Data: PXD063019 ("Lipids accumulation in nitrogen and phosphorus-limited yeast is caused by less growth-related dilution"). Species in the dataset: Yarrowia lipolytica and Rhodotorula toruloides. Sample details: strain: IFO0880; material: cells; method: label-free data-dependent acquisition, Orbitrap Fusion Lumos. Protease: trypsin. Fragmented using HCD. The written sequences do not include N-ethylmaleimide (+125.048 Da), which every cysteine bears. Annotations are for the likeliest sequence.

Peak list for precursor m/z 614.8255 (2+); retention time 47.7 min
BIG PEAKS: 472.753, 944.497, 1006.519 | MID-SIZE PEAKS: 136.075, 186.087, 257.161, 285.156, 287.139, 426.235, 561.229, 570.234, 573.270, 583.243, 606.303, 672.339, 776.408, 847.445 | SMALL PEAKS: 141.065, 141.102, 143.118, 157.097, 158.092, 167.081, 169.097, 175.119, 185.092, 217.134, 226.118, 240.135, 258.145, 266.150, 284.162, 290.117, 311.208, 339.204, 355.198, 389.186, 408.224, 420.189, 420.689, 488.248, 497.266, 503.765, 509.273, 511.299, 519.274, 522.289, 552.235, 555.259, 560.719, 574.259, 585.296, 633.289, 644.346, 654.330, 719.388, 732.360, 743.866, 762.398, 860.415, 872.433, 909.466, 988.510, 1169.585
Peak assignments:
944.50,y10
472.75,y10 2+
257.16,a4
186.09,b3
776.41,y8
606.30,y6
285.16,b4
847.45,y9
426.24,int(PAGIS)
522.29,y11 2+
169.10,int(PA)
240.14,int(GIS-H2O)
339.20,int(AVPA)
226.12,int(PAG)
719.39,y7
141.10,int(PA-CO)
258.15,int(GIS)
519.27,y5
175.12,y1
158.09,a3
ID: GGAVPAGISAAAMR
Assignment confidence: high
Lower-ranked matches: nothing close
PTMs: none; Chemical formula: C51H89N17O16S; Calculated monoisotopic mass: 1227.6394 Da; Precursor error: -2.4 ppm; Intensity explained: 57%; Bonds covered: 8 of 13; Order not fixed by the main ion series: G1-A3, A10-M13